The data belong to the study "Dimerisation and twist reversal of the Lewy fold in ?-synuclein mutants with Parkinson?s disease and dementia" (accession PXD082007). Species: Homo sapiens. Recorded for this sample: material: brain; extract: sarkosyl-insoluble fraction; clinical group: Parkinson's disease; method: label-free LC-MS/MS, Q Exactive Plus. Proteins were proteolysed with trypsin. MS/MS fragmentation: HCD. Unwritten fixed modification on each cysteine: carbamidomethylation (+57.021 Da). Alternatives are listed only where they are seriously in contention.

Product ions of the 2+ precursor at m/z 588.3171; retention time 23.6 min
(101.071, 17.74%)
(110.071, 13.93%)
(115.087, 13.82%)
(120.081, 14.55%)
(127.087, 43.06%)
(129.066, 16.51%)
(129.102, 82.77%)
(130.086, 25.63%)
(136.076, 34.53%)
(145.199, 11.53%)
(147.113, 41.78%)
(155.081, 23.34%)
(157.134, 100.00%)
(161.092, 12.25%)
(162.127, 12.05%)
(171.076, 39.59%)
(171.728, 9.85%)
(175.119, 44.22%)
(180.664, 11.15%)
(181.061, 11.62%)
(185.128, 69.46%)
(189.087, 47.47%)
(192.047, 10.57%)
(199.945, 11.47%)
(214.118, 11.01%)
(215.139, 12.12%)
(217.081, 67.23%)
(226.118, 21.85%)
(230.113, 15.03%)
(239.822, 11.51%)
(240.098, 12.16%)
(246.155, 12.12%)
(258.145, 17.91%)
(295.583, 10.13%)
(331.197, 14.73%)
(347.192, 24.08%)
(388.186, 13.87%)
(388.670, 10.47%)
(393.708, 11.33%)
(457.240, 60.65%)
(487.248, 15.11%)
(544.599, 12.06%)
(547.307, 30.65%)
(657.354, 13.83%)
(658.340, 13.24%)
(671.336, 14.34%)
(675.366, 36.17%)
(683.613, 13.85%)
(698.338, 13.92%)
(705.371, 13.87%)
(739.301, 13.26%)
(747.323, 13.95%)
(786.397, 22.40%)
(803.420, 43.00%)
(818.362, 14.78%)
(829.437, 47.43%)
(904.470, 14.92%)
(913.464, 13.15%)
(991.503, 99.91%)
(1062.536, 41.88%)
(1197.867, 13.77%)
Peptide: LASTQQSLAEK
How sure: 0.99
Not ruled out: none
Bonds covered: 8 of 10; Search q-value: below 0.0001; Species: Homo sapiens; Measured neutral mass: 1174.620 Da
Identified fragments: 101.07 -> imm. Q; 129.10 -> y1-H2O; 130.09 -> y1-NH3; 147.11 -> y1; 157.13 -> a2; 161.09 -> int ST-CO; 171.08 -> int ST-H2O; 185.13 -> b2; 189.09 -> int ST; 230.11 -> int TQ; 258.15 -> y2-H2O; 347.19 -> y3; 457.24 -> int QQSL; 487.25 -> y9-H2O++; 547.31 -> y5; 657.35 -> y6-H2O; 658.34 -> y6-NH3; 675.37 -> y6; 698.34 -> b7-H2O; 786.40 -> y7-NH3; 803.42 -> y7; 829.44 -> b8; 904.47 -> y8; 991.50 -> y9; 1062.54 -> y10